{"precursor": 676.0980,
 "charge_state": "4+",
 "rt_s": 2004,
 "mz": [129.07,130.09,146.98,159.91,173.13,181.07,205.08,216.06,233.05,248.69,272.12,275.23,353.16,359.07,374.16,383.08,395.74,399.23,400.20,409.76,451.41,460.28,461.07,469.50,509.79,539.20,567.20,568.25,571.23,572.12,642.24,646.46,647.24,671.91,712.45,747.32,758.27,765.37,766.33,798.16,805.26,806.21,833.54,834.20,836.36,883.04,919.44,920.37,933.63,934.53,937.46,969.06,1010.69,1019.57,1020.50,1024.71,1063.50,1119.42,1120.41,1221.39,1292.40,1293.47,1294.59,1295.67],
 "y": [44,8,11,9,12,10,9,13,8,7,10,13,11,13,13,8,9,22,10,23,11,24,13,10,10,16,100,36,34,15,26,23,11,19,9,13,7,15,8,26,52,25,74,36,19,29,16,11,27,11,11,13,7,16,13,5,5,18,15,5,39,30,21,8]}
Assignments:
567.20  b5
833.54  y15^2
129.07  a1
1292.40  y11
568.25  b5 isotope
1293.47  y11 isotope
883.04  y16^2
933.63  y17^2
798.16  y14^2
399.23  b3
671.91  prec-H2O^4
836.36  b8
919.44  b9-H2O
1019.57  y19^2 or b20-H2O^2
539.20  a5
765.37  b7
275.23  y2
969.06  y18^2
747.32  b7-H2O
920.37  b9-H2O isotope
937.46  b9
146.98  y1
469.50  b9^2
712.45  y20^3
766.33  b7 isotope
383.08  b7^2
248.69  b4^2
1010.69  y19-H2O^2
Call: REIPAPTATVASSKPSMSEDELEKK
Conf.: 99%
Molecular formula: C114H193N31O42S; Calculated monoisotopic mass: 2700.3640 Da; Precursor error: -0.4 ppm; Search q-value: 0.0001; Order not shown by the fragments: R1-I3, P6-T7, S12-K14, P15-E23

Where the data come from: Sample origin: Xenopus laevis. The sample: material: egg extract; extract: biotinylated H3.3 N-terminal tail peptide pull-down, streptavidin beads. The protease here was trypsin. Run on Orbitrap Fusion, fragmented with HCD. Fragments were measured at unit resolution, so match them within 0.5 m/z.